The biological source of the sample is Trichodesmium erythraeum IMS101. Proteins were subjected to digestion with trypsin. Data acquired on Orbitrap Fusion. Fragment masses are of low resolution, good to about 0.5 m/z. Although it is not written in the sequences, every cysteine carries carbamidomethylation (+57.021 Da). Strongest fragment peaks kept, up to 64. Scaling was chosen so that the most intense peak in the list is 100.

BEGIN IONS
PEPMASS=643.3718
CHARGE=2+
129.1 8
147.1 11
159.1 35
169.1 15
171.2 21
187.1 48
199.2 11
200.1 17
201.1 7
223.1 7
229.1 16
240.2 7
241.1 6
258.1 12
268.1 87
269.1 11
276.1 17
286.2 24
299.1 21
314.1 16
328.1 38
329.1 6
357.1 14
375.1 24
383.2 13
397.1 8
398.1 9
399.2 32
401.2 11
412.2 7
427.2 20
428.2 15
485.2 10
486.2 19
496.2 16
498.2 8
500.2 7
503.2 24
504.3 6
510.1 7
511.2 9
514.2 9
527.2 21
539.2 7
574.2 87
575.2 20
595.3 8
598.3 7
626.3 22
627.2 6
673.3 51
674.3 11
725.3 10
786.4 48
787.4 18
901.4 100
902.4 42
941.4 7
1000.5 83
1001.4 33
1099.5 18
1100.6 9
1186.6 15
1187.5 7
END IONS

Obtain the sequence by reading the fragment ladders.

The precursor, m/z 643.3718 with charge state 2+, has neutral mass 1284.729 Da.

y fragments, read from the C-terminus, starting with one water and one proton (19.018):
y1 147.1: +128.1 = K/Q
y2 276.1: +129.0 = E
y3 375.1: +99.0 = V
y4 503.2: +128.1 = K/Q
y5 574.2: +71.0 = A
y6 673.3: +99.1 = V
y7 786.4: +113.1 = L/I
y8 901.4: +115.0 = D
y9 1000.5: +99.1 = V
y10 1099.5: +99.0 = V
y11 1186.6: +87.1 = S
From the last y ion up to MH+: 99.1 = V

Start at 1.007 (a proton) and follow the b series from the N-terminus:
b 187.1: +186.1 = a gap that fits W, or A + D, or E + G, or S + V (order open)
b 286.2: +99.1 = V
b 500.2: +214.0 = a gap that fits D + V, or L/I + T (order open)

The spectrum matches VSVVDLVAQVEK, whose calculated mass is 1284.729 Da. Note that the steps do not separate L from I or K from Q.

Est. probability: 99%
Annotation:
129.1  y(1)-H2O
147.1  y(1)
159.1  a(2)
169.1  b(2)-H2O
187.1  b(2)
258.1  a(3)
268.1  b(3)-H2O
276.1  y(2)
286.2  b(3)
328.1  y(6)-H2O++
357.1  a(4) or y(3)-H2O
375.1  y(3)
485.2  y(4)-H2O
486.2  y(4)-NH3
500.2  b(5)
503.2  y(4)
504.3  y(4) isotope
574.2  y(5)
575.2  y(5) isotope
595.3  b(6)-H2O
673.3  y(6)
674.3  y(6) isotope
786.4  y(7)
787.4  y(7) isotope
901.4  y(8)
902.4  y(8) isotope
1000.5  y(9)
1001.4  y(9) isotope
1099.5  y(10)
1100.6  y(10) isotope
1186.6  y(11)
1187.5  y(11) isotope